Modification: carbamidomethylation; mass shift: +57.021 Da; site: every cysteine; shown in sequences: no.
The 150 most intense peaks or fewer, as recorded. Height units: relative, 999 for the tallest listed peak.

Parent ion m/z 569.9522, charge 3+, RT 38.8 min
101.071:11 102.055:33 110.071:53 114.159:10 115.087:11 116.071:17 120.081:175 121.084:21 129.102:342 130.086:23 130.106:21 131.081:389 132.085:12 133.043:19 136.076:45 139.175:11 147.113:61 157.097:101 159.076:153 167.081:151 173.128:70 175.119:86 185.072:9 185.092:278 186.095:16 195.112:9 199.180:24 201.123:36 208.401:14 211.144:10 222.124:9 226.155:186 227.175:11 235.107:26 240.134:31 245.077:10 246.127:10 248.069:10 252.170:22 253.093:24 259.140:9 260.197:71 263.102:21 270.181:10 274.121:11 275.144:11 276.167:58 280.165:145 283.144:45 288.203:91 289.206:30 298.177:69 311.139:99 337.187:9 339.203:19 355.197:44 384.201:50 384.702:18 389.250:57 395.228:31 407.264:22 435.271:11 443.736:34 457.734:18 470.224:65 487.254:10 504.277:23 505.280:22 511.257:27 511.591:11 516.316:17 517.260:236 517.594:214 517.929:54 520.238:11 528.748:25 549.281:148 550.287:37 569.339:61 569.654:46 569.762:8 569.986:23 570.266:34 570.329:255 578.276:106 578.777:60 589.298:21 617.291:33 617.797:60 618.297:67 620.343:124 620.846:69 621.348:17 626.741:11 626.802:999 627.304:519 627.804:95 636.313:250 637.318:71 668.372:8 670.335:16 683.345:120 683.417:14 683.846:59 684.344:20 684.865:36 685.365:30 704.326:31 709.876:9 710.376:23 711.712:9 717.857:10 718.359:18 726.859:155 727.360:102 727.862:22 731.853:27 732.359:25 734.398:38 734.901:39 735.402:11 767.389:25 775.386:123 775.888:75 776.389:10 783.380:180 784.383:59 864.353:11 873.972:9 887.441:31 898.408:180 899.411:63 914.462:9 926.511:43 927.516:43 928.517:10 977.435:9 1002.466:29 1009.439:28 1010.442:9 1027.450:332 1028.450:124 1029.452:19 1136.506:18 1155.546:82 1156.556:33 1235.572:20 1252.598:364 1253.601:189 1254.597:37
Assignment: SAPSIPKEN(deam)FSCLTR
Probability: 99%
Modifications: deamidation on N9; Elemental formula: C73H118N20O25S; Calculated monoisotopic mass: 1706.8298 Da; Error: +2.9 ppm; Bond coverage: 13 of 14; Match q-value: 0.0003; Protein match: Malate dehydrogenase, cytoplasmic (MDH1, P40925); Location: 143-157; Observed mass: 1706.835 Da; Order not fixed by the main ion series: S1-A2
Fragment annotation:
- 102.055: imm(E)
- 120.081: imm(F)
- 121.084: imm(F) 13C
- 131.081: a2
- 132.085: a2 13C
- 133.043: imm(C(cam))
- 157.097: int PS-CO
- 159.076: b2
- 167.081: int PS-H2O
- 173.128: int SI-CO
- 175.119: y1
- 185.092: int PS
- 186.095: int PS 13C
- 201.123: int SI
- 211.144: int IP
- 226.155: int PK
- 235.107: int FS
- 245.077: int EN(deam)
- 246.127: int CL-CO
- 248.069: int SC
- 259.140: y2-NH3
- 263.102: int N(deam)F
- 274.121: int CL
- 275.144: y4^2
- 276.167: y2
- 280.165: int PSI-H2O
- 298.177: int PSI
- 337.187: int PKE-H2O
- 355.197: int PKE
- 389.250: y3
- 395.228: int PSIP
- 470.224: int PKEN(deam)
- 517.260: y13^3
- 517.594: y13^3 13C
- 517.929: y13^3 13C2
- 520.238: int KEN(deam)F
- 549.281: y4
- 550.287: y4 13C
- 578.276: y9^2
- 578.777: y9^2 13C
- 617.291: int PKEN(deam)F
- 617.797: y10-H2O^2
- 618.297: y5-H2O
- 626.802: y10^2
- 627.304: y10^2 13C
- 627.804: y10^2 13C2
- 636.313: y5
- 637.318: y5 13C
- 683.345: y11^2
- 683.846: y11^2 13C
- 684.344: y11^2 13C2
- 704.326: int PKEN(deam)FS
- 717.857: y12-H2O^2
- 726.859: y12^2
- 727.360: y12^2 13C
- 727.862: y12^2 13C2
- 775.386: y13^2
- 775.888: y13^2 13C
- 776.389: y13^2 13C2
- 783.380: y6
- 784.383: y6 13C
- 898.408: y7
- 899.411: y7 13C
- 1009.439: y8-H2O
- 1010.442: y8-H2O 13C
- 1027.450: y8
- 1028.450: y8 13C
- 1029.452: y8 13C2
- 1155.546: y9
- 1156.556: y9 13C
- 1235.572: y10-NH3
- 1252.598: y10
- 1253.601: y10 13C
- 1254.597: y10 13C2

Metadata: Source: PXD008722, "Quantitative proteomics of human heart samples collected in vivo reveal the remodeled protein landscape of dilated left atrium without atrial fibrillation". Derived from Homo sapiens. Sample conditions: material: right atrium biopsy; clinical group: mitral valve regurgitation; fraction: 11. The digestion used trypsin. Precursors were fragmented using HCD; instrument: Q Exactive.